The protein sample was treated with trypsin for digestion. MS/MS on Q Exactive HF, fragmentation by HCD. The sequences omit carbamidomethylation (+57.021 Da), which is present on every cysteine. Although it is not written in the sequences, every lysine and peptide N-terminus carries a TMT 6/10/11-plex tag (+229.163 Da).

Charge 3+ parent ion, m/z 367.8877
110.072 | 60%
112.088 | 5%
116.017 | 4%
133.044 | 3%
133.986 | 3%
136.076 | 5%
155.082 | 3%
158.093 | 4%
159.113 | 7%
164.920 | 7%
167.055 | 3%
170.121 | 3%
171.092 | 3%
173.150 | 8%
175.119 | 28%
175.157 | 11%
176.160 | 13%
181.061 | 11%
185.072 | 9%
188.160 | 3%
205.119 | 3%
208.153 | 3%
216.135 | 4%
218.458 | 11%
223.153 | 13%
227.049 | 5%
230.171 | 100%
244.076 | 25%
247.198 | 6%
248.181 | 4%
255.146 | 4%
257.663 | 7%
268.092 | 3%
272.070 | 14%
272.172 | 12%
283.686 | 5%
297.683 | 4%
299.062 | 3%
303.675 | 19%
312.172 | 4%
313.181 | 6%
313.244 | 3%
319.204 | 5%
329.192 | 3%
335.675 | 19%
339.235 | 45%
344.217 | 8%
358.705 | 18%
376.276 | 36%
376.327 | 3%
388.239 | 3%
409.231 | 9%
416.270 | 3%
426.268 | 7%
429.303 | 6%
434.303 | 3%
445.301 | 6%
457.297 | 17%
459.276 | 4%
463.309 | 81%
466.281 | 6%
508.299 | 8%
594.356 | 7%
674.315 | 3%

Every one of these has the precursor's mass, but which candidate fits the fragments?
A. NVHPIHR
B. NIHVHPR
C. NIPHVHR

B

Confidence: 99%
Fragment ions: immonium H = 110.072, immonium R-NH3 = 112.088, y1-NH3 = 158.093, y1 = 175.119, y3(2+) = 205.119, whole tag = 230.171, y2-NH3 = 255.146, y2 = 272.172, b3(2+) = 297.683, b1 = 344.217, y3 = 409.231, a2 = 429.303, b2 = 457.297, y4 = 508.299, b3 = 594.356